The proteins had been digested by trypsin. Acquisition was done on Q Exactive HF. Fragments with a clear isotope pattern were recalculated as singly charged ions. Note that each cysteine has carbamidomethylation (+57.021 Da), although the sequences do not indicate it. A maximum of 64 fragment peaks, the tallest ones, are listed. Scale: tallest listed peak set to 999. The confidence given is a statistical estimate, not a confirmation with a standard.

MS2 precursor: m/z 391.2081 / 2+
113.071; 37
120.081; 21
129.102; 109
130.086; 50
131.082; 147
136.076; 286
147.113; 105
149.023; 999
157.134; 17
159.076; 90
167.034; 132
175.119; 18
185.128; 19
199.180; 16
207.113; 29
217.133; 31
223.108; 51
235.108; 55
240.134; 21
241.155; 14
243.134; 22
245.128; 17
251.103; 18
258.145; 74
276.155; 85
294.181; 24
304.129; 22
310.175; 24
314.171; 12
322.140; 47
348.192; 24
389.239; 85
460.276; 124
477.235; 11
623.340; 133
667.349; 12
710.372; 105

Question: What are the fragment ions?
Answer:
y(1) 147.113
y(2) 276.155
y(3) 389.239
y(4) 460.276
y(5) 623.340
y(6) 710.372
b(2) 159.076
b(3) 322.140
y(1)-H2O 129.102
y(1)-NH3 130.086
y(2)-H2O 258.145
b(3)-H2O 304.129
a(2) 131.082
int. AL-CO 157.134
int. AL 185.128
int. YA-CO 207.113
int. SY-CO 223.108
int. YA 235.108
int. LE 243.134
int. SY 251.103
int. ALE 314.171
int. YAL 348.192
int. YALE 477.235
immonium Y 136.076

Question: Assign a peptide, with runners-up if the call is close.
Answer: ASYALEK, near certain, 99%

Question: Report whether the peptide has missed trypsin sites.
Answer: The peptide contains none.

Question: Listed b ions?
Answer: b2 and b3.

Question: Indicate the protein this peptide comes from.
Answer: Melanoma-associated antigen D1 (Tro, Q6DIC6), residues 634 to 640.